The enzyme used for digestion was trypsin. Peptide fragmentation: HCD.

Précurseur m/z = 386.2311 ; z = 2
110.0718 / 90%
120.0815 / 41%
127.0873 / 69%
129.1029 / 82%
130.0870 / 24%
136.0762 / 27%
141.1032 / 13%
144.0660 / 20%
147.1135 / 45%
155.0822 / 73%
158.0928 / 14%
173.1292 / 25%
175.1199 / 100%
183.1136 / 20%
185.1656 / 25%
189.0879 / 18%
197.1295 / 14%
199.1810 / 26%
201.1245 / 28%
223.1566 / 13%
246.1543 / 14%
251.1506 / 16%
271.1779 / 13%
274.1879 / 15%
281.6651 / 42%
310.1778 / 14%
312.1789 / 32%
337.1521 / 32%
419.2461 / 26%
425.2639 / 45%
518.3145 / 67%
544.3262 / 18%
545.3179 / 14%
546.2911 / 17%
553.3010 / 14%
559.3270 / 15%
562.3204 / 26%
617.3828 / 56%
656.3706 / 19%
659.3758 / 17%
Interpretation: GPVVMLR, fairly high
Formula: C34H62N10O8S; Mass error: +0.5 ppm; Explained intensity: 34%; Bond coverage: 4 of 6; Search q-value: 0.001
Fragment ions:
110.0718 / 90% unknown
120.0815 / 41% unknown
127.0873 / 69% a2
129.1029 / 82% unknown
130.0870 / 24% unknown
136.0762 / 27% unknown
141.1032 / 13% unknown
144.0660 / 20% unknown
147.1135 / 45% unknown
155.0822 / 73% b2
158.0928 / 14% y1-NH3
173.1292 / 25% unknown
175.1199 / 100% y1
183.1136 / 20% unknown
185.1656 / 25% unknown
189.0879 / 18% unknown
197.1295 / 14% unknown
199.1810 / 26% unknown
201.1245 / 28% unknown
223.1566 / 13% unknown
246.1543 / 14% unknown
251.1506 / 16% y4-NH3^2
271.1779 / 13% y2-NH3
274.1879 / 15% unknown
281.6651 / 42% unknown
310.1778 / 14% unknown
312.1789 / 32% unknown
337.1521 / 32% unknown
419.2461 / 26% y3
425.2639 / 45% unknown
518.3145 / 67% y4
544.3262 / 18% unknown
545.3179 / 14% unknown
546.2911 / 17% unknown
553.3010 / 14% unknown
559.3270 / 15% unknown
562.3204 / 26% unknown
617.3828 / 56% y5
656.3706 / 19% unknown
659.3758 / 17% unknown